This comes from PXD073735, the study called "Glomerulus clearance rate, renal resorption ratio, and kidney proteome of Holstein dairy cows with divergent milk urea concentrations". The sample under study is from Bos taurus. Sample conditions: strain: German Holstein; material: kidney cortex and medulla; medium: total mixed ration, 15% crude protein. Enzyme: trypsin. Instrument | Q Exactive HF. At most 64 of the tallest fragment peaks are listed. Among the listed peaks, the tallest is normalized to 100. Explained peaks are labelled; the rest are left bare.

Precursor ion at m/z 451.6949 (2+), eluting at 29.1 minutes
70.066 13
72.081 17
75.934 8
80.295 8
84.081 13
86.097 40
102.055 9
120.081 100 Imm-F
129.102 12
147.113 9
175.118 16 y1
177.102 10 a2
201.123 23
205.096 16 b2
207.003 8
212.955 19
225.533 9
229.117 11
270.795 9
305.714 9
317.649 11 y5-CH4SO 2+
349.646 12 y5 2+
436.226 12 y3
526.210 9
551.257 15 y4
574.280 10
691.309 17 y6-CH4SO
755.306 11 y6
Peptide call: FGM[Oxidation]DNFR, probability 0.99
Modifications: oxidation on M3
Calculated mass: 901.3752 Da
Explained intensity: 48%
Bonds covered: 5 of 6
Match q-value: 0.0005